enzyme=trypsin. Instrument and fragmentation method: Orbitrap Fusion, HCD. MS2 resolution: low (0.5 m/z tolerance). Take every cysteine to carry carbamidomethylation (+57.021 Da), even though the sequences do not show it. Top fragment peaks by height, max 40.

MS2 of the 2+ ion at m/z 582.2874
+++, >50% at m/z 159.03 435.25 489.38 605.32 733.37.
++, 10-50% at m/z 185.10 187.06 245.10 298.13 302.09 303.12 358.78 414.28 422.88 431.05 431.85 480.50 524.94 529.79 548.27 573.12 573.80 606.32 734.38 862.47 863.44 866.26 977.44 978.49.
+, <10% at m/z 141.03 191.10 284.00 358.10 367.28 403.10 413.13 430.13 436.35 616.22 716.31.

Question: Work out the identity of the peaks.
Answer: 185.10 is y1 +R[+10.0083]; 298.13 is y2 +I; 435.25 is y3 +H; 548.27 is y4 +I; 605.32 is y5 +G; 733.37 is y6 +Q; 367.28 is y6^2; 862.47 is y7 +E; 431.85 is y7^2; 977.44 is y8 +D; 489.38 is y8^2; 524.94 is y9^2 +A; 187.06 is b2 +DA; 302.09 is b3 +D; 431.05 is b4 +E; 616.22 is b6 +QG; 866.26 is b8 +IH; 716.31 is y6-NH3; 284.00 is b3-H2O; 413.13 is b4-H2O; 159.03 is a2; 403.10 is a4; 573.12 is prec-H2O^2; 436.35 is y3 isotope; 606.32 is y5 isotope; 734.38 is y6 isotope; 863.44 is y7 isotope; 978.49 is y8 isotope

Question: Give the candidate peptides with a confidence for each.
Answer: DADEQGIHIR[+10.0083]
Conf.: very strong

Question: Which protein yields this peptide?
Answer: Protein SNQ2 (SNQ2, P32568), residues 117 to 126.

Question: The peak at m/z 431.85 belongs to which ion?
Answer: The ion observed at m/z 431.85 is y7^2. It represents the last 7 residues (EQGIHIR), charge 2+.